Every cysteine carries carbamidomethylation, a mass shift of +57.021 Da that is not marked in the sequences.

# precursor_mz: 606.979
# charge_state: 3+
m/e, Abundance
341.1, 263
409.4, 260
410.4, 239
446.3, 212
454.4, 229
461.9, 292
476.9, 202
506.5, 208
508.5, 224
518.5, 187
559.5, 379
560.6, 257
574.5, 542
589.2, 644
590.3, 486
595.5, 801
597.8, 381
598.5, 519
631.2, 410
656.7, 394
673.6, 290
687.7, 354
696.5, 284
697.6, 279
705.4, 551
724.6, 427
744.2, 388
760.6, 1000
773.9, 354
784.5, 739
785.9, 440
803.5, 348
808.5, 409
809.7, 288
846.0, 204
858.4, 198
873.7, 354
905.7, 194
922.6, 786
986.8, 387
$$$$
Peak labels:
m/z 461.9: y8(2+)
m/z 506.5: b9(2+)
m/z 508.5: y4
m/z 518.5: y9(2+)
m/z 656.7: b12(2+)
m/z 696.5: b6-NH3
m/z 784.5: b7
m/z 808.5: y7
m/z 922.6: y8
What it could be:
1. LNEEINAINGNEITFK, 90%
PTMs: none | Formula: C79H127N21O28 | Explained intensity: 23% | Cleavages seen: 4 of 15 | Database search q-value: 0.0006 | Organism: Staphylococcus aureus | Order taken from the database: L1-A7, G10-E12, I13-K16

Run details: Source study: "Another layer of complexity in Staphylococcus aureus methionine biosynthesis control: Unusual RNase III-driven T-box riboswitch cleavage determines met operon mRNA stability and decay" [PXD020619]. The sample was obtained from Staphylococcus aureus subsp. aureus str. Newman. The sample: strain: Newman; material: cells; medium: chemically defined medium without methionine; treatment: methionine addition after methionine deprivation; dose: 10 mM methionine. The digestion used trypsin. Fragment tolerance: 0.5 m/z.